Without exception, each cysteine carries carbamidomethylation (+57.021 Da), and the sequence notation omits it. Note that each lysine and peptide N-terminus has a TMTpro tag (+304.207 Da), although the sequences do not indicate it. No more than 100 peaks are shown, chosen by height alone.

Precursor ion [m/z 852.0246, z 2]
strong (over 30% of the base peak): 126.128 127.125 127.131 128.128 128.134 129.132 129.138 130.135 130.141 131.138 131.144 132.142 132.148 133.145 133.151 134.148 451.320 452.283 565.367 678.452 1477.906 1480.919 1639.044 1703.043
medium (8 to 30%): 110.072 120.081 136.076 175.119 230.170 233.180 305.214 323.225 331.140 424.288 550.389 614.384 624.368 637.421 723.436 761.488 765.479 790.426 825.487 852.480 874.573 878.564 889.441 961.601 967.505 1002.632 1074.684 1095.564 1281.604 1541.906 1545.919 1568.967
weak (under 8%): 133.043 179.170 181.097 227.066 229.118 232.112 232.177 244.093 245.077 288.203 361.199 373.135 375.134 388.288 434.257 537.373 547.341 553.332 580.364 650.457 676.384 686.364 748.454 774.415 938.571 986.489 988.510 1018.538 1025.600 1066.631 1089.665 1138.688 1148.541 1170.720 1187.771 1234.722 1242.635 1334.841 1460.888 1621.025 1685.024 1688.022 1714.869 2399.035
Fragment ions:
451.320: y1
550.389: y2
637.421: y3
765.479: y4
878.564: y5
1025.600: y6
1138.688: y7
452.283: b1
565.367: b2
678.452: b3
825.487: b4
938.571: b5
1066.631: b6
748.454: y4-NH3
961.601: y6-CH4SO
1074.684: y7-CH4SO
1187.771: y8-CH4SO
761.488: b4-CH4SO
874.573: b5-CH4SO
1002.632: b6-CH4SO
1089.665: b7-CH4SO
1234.722: b8-H2O
424.288: a1
537.373: a2
650.457: a3
1703.043: prec
120.081: F immonium
305.214: tag ion
126.128: reporter ion
127.125: reporter ion
127.131: reporter ion
128.128: reporter ion
128.134: reporter ion
129.132: reporter ion
129.138: reporter ion
130.135: reporter ion
130.141: reporter ion
131.138: reporter ion
131.144: reporter ion
132.142: reporter ion
132.148: reporter ion
133.145: reporter ion
133.151: reporter ion
134.148: reporter ion
ID: FLLM(+15.99)LQSVK (confidence 99%)
Modifications: oxidation on M4 | Calculated monoisotopic mass: 1702.0348 Da | Cleavages seen: 8 of 8 | Neutral mass: 1702.035 Da

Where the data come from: Material from Python bivittatus was analysed. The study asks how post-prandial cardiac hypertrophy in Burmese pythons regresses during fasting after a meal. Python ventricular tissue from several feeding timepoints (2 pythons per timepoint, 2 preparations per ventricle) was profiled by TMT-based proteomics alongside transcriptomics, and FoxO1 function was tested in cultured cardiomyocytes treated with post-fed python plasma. Sample details: material: heart ventricle tissue; mixed: pooled feeding timepoints (TMT multiplex). Protease used: trypsin. Instrument | Q Exactive HF-X. These are deconvoluted peaks, so an ion of higher charge, the precursor included, can appear at its 1+ m/z.